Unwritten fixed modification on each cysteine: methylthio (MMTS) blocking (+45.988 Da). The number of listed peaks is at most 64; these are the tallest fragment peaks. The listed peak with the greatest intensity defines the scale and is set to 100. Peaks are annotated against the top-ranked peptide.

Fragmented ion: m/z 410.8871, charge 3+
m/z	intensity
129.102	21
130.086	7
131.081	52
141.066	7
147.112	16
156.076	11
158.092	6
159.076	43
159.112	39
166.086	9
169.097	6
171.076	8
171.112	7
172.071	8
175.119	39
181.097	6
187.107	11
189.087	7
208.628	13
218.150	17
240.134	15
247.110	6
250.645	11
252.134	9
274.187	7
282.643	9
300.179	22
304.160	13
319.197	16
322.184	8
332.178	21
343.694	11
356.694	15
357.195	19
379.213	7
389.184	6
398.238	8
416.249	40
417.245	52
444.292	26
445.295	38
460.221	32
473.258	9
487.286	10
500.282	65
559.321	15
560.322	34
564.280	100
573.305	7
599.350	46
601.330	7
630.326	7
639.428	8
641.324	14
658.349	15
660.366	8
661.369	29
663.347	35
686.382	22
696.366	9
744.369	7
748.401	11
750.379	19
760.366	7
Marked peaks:
| m/z | ion |
|---|---|
| 147.112 | y1 |
| 218.150 | y2 |
| 319.197 | y3 |
| 416.249 | y4 |
| 208.628 | y4++ |
| 487.286 | y5 |
| 601.330 | y6 |
| 658.349 | y7 |
| 389.184 | b3 |
| 460.221 | b4 |
| 573.305 | b5 |
| 630.326 | b6 |
| 744.369 | b7 |
| 129.102 | y1-H2O |
| 130.086 | y1-NH3 |
| 398.238 | y4-H2O |
| 641.324 | y7-NH3 |
Match: KMEALGNAPTAK
How sure: 99%
Next best: none in contention
Modifications: none
Molecular formula: C52H91N15O17S
Calculated mass: 1229.6438 Da
Mass error: -3.5 ppm
Explained intensity: 20%
Bonds covered: 9 of 11
Measured neutral mass: 1229.639 Da
Order taken from the database: K1-E3

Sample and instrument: The sample derives from Marchantia polymorpha. The proteins underwent trypsin digestion. Tandem mass spectra were obtained on Orbitrap Exploris 480 by means of HCD fragmentation.